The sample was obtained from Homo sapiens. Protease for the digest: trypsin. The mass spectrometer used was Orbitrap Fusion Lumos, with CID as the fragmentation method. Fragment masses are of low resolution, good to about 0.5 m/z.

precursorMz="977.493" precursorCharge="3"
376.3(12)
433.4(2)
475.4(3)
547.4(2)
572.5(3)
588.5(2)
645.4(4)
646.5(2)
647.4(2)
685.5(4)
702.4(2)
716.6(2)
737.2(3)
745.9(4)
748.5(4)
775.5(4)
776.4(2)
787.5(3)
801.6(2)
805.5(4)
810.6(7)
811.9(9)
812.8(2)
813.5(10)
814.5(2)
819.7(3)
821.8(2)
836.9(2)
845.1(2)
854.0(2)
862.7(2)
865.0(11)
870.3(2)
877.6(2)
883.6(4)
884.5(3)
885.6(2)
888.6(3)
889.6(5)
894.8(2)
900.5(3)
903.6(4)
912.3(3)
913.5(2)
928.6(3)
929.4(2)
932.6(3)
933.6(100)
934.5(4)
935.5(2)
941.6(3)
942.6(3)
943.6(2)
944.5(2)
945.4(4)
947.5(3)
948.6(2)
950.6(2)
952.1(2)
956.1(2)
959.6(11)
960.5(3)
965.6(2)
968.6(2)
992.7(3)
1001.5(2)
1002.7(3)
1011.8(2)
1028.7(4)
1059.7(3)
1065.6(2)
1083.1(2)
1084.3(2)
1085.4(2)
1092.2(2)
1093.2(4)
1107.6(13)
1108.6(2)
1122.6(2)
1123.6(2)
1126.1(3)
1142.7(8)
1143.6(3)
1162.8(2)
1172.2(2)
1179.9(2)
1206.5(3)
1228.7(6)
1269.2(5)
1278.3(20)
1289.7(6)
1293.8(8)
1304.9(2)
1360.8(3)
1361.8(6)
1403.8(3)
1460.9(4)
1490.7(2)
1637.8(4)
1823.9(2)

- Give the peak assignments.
  376.3: y1 +K(tmt); 475.4: y2 +V; 588.5: y3 +L; 748.5: y4 +C(cam); 992.7: y6 +DE; 1107.6: y7 +D; 1293.8: y9 +SV; 647.4: y9++; 952.1: y14++; 1059.7: y16++ +SQ; 1123.6: y17++ +Q; 572.5: b4; 685.5: b5 +L; 813.5: b6 +Q; 900.5: b7 +S; 1028.7: b8 +Q; 1142.7: b9 +N; 1289.7: b10 +F; 1403.8: b11 +N; 1637.8: b13 +SF; 1092.2: b18++; 1228.7: b20++ +C(cam)L; 1278.3: b21++ +V; 883.6: b7-NH3; 854.0: b14-H2O++; 1269.2: b21-H2O++; 814.5: b6 iso1; 1108.6: y7 iso1; 1143.6: b9 iso1

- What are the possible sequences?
  (tmt)-AEAALQSQNFNSFSVDDEC(cam)LVK(tmt)
Match probability: 99%

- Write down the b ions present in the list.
  b4, b5, b6, b7, b8, b9, b10, b11, b13, b18, b20 and b21.

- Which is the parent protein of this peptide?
  Tetratricopeptide repeat protein 39B (TTC39B, Q5VTQ0), residues 567 to 588.